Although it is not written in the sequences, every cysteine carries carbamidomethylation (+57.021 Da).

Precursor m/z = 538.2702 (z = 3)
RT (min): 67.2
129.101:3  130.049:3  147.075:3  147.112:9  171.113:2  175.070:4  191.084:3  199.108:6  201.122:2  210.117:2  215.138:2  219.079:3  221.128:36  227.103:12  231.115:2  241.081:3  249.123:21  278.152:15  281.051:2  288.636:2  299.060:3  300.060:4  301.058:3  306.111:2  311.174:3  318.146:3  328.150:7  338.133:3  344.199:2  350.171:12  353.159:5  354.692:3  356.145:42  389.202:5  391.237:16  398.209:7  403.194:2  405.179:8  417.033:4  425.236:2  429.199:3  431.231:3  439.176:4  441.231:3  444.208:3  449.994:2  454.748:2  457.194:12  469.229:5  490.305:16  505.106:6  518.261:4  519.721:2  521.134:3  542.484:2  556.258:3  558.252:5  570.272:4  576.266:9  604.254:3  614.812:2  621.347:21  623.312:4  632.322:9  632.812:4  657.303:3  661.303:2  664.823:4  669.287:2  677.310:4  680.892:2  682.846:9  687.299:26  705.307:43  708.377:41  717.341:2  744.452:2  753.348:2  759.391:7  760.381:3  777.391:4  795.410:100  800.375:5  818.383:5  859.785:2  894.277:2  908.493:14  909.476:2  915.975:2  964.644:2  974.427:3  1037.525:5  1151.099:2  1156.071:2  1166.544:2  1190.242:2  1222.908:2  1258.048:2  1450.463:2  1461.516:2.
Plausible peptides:
* TFTPEEISSMVLMK, probability 99%
Modified residues: none; Elemental formula: C71H117N15O23S2; Monoisotopic mass: 1611.7888 Da; Mass error: -0.0 ppm; Backbone bonds with an ion: 11 of 13; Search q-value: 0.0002; Source protein: Probable heat shock protein ssa2 (ssa2, O59855)
Annotation: y1-H2O+ = 129.10; int(SS-CO) = 147.08; y1+ = 147.11; int(TP-CO) = 171.11; int(SS) = 175.07; int(SM-CO) = 191.08; int(TP) = 199.11; int(IS) = 201.12; int(SM) = 219.08; a2+ = 221.13; int(PE) = 227.10; b2-H2O+ = 231.12; b2+ = 249.12; y2+ = 278.15; int(SSM) = 306.11; y5++ = 311.17; int(SMV) = 318.15; int(TPE) = 328.15; int(PEE-H2O) = 338.13; int(MVL) = 344.20; b3+ = 350.17; y6++ = 354.69; int(PEE) = 356.15; y7-H2O++ = 389.20; y3+ = 391.24; y7++ = 398.21; int(SSMV) = 405.18; int(SMVL) = 431.23; y8++ = 454.75; int(TPEE) = 457.19; int(PEEI) = 469.23; y4+ = 490.31; int(PEEIS) = 556.26; b5-H2O+ = 558.25; b5+ = 576.27; y5+ = 621.35; y11-H2O++ = 623.31; y11++ = 632.32; a6+ = 677.31; y12++ = 682.85; b6-H2O+ = 687.30; b6+ = 705.31; y6+ = 708.38; y7+ = 795.41; b7-H2O+ = 800.38; y8+ = 908.49

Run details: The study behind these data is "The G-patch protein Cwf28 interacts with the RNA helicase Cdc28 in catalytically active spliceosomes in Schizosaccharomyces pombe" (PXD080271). The sample analysed here came from Schizosaccharomyces pombe. The study asks which proteins associate with the essential fission yeast G-patch protein Cwf28, to place it within the spliceosome. Native Cwf28-containing complexes were isolated by tandem affinity purification from a TAP-tagged strain and identified by LC-MS/MS. Two biological replicates were each measured in technical duplicate, with no control pulldown. Protease used: trypsin. Setup: LTQ Orbitrap Elite, HCD.